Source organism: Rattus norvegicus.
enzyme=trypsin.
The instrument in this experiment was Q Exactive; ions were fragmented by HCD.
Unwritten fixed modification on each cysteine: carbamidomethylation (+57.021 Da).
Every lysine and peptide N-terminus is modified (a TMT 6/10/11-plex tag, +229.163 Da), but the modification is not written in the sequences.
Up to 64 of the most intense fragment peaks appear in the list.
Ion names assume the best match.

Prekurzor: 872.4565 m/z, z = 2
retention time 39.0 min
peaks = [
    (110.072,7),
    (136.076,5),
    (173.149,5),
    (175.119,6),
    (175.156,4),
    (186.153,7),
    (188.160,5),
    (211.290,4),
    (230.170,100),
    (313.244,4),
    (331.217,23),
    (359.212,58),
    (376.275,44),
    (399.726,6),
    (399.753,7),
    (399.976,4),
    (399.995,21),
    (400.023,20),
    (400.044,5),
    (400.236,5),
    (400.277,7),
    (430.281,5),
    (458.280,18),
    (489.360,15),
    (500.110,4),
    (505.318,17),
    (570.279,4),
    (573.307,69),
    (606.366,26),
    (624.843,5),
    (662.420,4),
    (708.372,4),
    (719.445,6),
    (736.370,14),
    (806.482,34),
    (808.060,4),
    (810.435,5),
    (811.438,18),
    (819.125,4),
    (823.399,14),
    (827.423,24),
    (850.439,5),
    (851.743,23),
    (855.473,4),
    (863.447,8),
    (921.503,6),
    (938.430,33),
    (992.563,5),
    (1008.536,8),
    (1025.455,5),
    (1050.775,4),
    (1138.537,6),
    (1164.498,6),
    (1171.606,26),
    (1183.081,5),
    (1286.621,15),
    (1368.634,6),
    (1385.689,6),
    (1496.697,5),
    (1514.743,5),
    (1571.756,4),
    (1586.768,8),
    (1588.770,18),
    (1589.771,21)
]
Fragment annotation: Imm-Y at 136.076, tag ion at 230.170, a1 at 331.217, b1 at 359.212, y1 at 376.275, a2 at 430.281, b2 at 458.280, y2 at 505.318, b3 at 573.307, y3 at 606.366, a4 at 708.372, y4 at 719.445, b4 at 736.370, y5 at 806.482, b5 at 823.399, prec-H2O 2+ at 863.447, y6 at 921.503, b6 at 938.430, y7 at 1008.536, b7 at 1025.455, b8 at 1138.537, y8 at 1171.606, y9 at 1286.621, b10 at 1368.634, y10 at 1385.689
Peptide: EVDYSDSLTEK 99%
PTMs: only the fixed ones | Formula: C70[13C]8H124N14[15N]2O28 | Matched intensity: 64% | Cleavages seen: 10 of 10 | Neutral mass: 1742.898 Da | Residues the ladder does not order: none